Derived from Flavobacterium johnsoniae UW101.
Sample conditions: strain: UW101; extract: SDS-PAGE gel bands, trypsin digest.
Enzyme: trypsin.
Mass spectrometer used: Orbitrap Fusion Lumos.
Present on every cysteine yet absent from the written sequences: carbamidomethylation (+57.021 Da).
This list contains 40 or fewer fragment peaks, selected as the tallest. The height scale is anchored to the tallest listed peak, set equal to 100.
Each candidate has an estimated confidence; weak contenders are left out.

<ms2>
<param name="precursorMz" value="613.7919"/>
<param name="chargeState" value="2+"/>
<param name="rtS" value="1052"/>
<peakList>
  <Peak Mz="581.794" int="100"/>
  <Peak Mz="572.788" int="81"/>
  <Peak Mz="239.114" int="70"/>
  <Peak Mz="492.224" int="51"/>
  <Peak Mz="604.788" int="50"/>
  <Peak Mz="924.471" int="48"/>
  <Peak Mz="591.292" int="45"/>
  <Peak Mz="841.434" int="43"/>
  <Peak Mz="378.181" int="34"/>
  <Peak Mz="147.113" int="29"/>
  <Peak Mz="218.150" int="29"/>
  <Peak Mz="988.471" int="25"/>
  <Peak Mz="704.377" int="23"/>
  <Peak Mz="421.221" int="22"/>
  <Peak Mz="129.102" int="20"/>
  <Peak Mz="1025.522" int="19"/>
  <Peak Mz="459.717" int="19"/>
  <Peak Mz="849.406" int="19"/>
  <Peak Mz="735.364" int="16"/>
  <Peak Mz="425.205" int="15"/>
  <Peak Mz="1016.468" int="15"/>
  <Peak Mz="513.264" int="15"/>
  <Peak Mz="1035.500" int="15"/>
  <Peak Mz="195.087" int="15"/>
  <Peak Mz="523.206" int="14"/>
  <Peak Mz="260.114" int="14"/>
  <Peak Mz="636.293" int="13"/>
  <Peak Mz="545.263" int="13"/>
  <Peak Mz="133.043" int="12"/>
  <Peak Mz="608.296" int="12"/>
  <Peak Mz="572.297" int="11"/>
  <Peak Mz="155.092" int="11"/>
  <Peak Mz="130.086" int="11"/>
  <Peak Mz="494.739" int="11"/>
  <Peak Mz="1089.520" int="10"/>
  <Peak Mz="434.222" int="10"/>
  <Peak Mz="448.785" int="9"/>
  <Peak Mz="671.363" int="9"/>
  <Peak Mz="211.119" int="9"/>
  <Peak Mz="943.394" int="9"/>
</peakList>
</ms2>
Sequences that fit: {"HTM[+15.9949]HIVNCAK": 0.99}
Modifications: oxidation on M3
Formula: C50H83N17O15S2
Calculated mass: 1225.5696 Da
Matched intensity: 82%
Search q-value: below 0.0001
From protein: Probable transaldolase (tal, A5FID4)
Residues: 171-180
Protein's organism: Flavobacterium johnsoniae
Stretches of unproven order: none
Peak labels:
| m/z | ion |
|---|---|
| 581.794 | parent-CH4SO++ |
| 239.114 | b_2 |
| 492.224 | y_4 |
| 604.788 | parent-H2O++ |
| 924.471 | y_8-CH4SO |
| 591.292 | y_5 |
| 841.434 | y_7 |
| 378.181 | y_3 |
| 147.113 | y_1 |
| 218.150 | y_2 |
| 988.471 | y_8 |
| 704.377 | y_6 |
| 421.221 | y_7++ |
| 129.102 | y_1-H2O |
| 1025.522 | y_9-CH4SO |
| 849.406 | b_7 |
| 735.364 | b_6 |
| 425.205 | b_7++ |
| 1016.468 | b_9-CH4SO |
| 513.264 | y_9-CH4SO++ |
| 523.206 | b_4 |
| 636.293 | b_5 |
| 545.263 | y_9++ |
| 133.043 | immonium C(cam) |
| 608.296 | a_5 |
| 572.297 | b_5-CH4SO |
| 130.086 | y_1-NH3 |
| 494.739 | y_8++ |
| 1089.520 | y_9 |
| 671.363 | b_6-CH4SO |
| 211.119 | a_2 |